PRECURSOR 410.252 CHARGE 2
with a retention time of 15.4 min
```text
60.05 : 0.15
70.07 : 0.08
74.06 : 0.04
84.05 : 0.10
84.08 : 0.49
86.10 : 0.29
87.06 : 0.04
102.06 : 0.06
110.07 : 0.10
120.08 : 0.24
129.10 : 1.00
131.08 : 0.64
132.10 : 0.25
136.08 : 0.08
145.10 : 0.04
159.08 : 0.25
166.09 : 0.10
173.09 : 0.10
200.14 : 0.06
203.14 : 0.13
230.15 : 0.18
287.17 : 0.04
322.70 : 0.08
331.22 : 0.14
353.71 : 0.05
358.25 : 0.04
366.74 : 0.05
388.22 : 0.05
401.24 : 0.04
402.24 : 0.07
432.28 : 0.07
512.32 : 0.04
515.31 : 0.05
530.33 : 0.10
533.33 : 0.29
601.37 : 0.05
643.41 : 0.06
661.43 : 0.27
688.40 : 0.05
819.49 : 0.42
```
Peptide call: SAKTKTAL - 99%
Mods: none | Formula: C35H66N10O12 | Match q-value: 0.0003 | Neutral mass: 818.489 Da | Stretches of unproven order: K5-T6
Annotation:
132.10	y1+
203.14	y2+
432.28	y4+
533.33	y5+
661.43	y6+
331.22	y6++
366.74	y7++
159.08	b2+
287.17	b3+
388.22	b4+
688.40	b7+
643.41	y6-H2O+
322.70	y6-NH3++
60.05	a1+
131.08	a2+
401.24	parent-H2O++
819.49	parent+
145.10	TA-CO internal
173.09	TA internal
200.14	AK internal
230.15	KT internal
358.25	KTK internal
402.24	TKTA internal
74.06	imm(T)
84.08	imm(K-NH3)
86.10	imm(L/I)

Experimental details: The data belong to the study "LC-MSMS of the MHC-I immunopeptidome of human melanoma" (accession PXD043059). Species sampled: Homo sapiens. The sample: extract: MHC class I immunoprecipitated peptides. Digestion: none; peptides measured without protease treatment. Note that the instrument was orbitrap.